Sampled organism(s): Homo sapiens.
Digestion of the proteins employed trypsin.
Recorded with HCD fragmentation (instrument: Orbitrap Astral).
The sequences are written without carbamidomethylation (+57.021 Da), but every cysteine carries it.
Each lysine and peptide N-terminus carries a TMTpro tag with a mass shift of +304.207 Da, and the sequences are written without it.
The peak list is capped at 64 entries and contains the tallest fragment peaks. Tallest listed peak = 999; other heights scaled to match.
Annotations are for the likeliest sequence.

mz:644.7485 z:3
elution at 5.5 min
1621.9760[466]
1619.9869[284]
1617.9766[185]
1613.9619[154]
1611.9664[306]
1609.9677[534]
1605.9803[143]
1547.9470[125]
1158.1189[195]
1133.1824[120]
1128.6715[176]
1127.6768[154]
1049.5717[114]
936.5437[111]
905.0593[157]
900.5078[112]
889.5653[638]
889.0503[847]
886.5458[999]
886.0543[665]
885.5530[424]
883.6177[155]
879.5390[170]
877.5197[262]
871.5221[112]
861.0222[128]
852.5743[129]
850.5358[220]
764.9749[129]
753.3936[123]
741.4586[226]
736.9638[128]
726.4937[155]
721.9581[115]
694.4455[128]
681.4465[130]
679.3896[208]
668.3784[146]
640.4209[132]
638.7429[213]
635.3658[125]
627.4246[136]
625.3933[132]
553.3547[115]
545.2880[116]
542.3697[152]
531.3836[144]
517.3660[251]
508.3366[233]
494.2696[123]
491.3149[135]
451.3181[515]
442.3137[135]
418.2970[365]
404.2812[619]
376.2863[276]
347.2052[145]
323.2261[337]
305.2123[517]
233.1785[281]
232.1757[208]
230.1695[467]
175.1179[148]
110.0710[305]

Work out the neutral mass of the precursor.
That works out to 1931.224 Da: (m/z − 1.00728) × 3.

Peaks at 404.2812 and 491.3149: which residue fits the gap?
The two peaks differ by 87.0337; this matches serine (S), residue mass 87.0320.

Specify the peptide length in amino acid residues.
It has 10 residues.

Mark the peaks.
451.3181 = y1; 883.6177 = y2; 442.3137 = y2²⁺; 542.3697 = y4²⁺; 627.4246 = y6²⁺; 764.9749 = y9²⁺; 404.2812 = b1; 491.3149 = b2; 679.3896 = b4; 741.4586 = b9²⁺; 376.2863 = a1; 638.7429 = precursor-H2O³⁺; 305.2123 = cleaved tag

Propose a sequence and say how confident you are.
VSSTGLSLKK [0.99]

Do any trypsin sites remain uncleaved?
Missed sites: 1, after K9.

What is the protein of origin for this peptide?
Alpha-internexin (INA, Q16352), residues 439 to 448.

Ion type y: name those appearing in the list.
y1, y2, y4, y6 and y9.

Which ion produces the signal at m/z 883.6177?
The ion y2 accounts for m/z 883.6177: the last 2 residues (KK), charge 1+.